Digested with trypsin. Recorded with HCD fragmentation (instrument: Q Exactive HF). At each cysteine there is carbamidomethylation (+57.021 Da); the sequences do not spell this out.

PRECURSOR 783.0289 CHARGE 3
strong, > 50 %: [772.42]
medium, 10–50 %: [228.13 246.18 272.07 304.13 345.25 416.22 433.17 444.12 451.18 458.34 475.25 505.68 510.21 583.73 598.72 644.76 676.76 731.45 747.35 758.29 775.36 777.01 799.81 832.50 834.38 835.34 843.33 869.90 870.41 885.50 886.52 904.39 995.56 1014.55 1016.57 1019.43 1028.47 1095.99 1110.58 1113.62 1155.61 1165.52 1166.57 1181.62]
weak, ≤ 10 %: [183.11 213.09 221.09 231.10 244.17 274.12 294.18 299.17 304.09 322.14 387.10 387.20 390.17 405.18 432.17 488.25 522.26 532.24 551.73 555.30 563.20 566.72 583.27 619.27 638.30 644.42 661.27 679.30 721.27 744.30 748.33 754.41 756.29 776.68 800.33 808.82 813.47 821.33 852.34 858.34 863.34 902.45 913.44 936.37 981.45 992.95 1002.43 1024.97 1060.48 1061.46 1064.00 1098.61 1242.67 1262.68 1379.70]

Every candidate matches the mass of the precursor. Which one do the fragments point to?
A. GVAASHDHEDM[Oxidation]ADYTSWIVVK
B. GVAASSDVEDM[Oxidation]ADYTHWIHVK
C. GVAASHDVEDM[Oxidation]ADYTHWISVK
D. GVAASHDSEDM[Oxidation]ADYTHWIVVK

GVAASHDHEDM[Oxidation]ADYTSWIVVK, choice A. Matches (b and y ions) = 25 for A, 7 for B, 9 for C and 13 for D.

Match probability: 99%
What each peak is: 228.13 (b3), 246.18 (y2), 299.17 (b4), 345.25 (y3), 387.20 (SWI internal), 451.18 (ADYT internal), 458.34 (y4), 488.25 (TSWI internal), 510.21 (b10²⁺), 583.73 (b11²⁺), 638.30 (b7), 644.42 (y5), 676.76 (b13²⁺), 731.45 (y6), 747.35 (a8), 758.29 (b14²⁺), 775.36 (b8), 799.81 (b15-H2O²⁺), 808.82 (b15²⁺), 832.50 (y7), 843.33 (b16-H2O²⁺), 852.34 (b16²⁺), 904.39 (b9), 936.37 (b17-H2O²⁺), 981.45 (y16²⁺), 992.95 (y17-CH4SO²⁺), 995.56 (y8), 1019.43 (b10), 1024.97 (y17²⁺), 1028.47 (y18-CH4SO²⁺), 1060.48 (y18²⁺), 1064.00 (y19-CH4SO²⁺), 1095.99 (y19²⁺), 1110.58 (y9), 1181.62 (y10), 1379.70 (y12-CH4SO)